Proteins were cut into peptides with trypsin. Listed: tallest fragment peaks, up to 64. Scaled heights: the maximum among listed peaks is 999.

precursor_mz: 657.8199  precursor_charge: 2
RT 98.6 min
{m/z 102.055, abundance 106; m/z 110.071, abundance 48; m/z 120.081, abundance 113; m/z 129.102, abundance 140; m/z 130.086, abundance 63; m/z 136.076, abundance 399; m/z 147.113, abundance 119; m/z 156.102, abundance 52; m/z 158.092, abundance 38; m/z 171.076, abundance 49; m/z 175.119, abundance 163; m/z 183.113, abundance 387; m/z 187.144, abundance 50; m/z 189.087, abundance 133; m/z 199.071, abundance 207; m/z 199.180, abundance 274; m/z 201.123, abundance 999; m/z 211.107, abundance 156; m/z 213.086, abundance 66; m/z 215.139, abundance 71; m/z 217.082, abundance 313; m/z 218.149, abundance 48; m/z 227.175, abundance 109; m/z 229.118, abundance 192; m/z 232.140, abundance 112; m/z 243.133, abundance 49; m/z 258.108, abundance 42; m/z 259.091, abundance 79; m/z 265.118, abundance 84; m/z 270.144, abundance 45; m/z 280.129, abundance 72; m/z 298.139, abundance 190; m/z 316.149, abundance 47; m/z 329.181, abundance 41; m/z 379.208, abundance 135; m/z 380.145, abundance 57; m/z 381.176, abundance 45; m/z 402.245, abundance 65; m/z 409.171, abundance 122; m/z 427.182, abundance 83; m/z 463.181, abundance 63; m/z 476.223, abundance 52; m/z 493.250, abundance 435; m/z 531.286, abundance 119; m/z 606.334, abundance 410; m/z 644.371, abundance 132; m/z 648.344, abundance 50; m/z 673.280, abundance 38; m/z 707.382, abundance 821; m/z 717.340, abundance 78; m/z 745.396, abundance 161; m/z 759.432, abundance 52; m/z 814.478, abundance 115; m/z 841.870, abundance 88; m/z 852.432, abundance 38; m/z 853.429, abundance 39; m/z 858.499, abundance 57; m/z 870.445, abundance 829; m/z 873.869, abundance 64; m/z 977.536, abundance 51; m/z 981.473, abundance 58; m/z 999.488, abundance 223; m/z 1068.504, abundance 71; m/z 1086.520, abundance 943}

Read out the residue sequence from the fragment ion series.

Given a precursor m/z of 657.8199 and a charge of 2+, the neutral mass equals 1313.625 Da.

y series | from C-terminus | start H2O + H+ (19.018):
y1 175.119: +156.101 = R
y2 232.140: +57.021 = G
y3 379.208: +147.068 = F
y4 493.250: +114.042 = N
y5 606.334: +113.084 = L/I
y6 707.382: +101.048 = T
y7 870.445: +163.063 = Y
y8 999.488: +129.043 = E
y9 1086.520: +87.032 = S
The whole peptide (MH+) lies 228.11 above the last y ion, matching possibly D + L/I, or E + V, or M + P

Start at 1.007 (a proton) and follow the b series from the N-terminus:
b2 229.118: +228.111 = possibly D + L/I, or E + V, or M + P
b3 316.149: +87.031 = S

What the steps support is [228.111 Da]SEYTLNFGR; they leave the rest open. L is written for L/I.

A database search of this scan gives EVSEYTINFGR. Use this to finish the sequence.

The gap of 228.111 is EV, calculated 228.111.
Whole peptide: calculated 1313.625 Da, measured 1313.625.

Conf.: secure
What each peak is:
ion	m/z
a2+	201.123
y9+	1086.520
y7+	870.445
y6+	707.382
y4+	493.250
y5+	606.334
Imm-Y	136.076
int(SE)	217.082
y8+	999.488
int(SE-H2O)	199.071
b2+	229.118
b3-H2O+	298.139
y1+	175.119
b2-H2O+	211.107
y3+	379.208
int(SE-CO)	189.087
Imm-F	120.081
y2+	232.140
a1+	102.055
int(YT)	265.118
b4-H2O+	427.182
int(TI)	215.139
y9-H2O+	1068.504
y8-H2O+	981.473
int(SEY)	380.145
y4-NH3+	476.223
int(TI-CO)	187.144
b3+	316.149
int(TIN)	329.181
y7-H2O+ isotope	853.429
y1-NH3+	158.092
y7-H2O+	852.432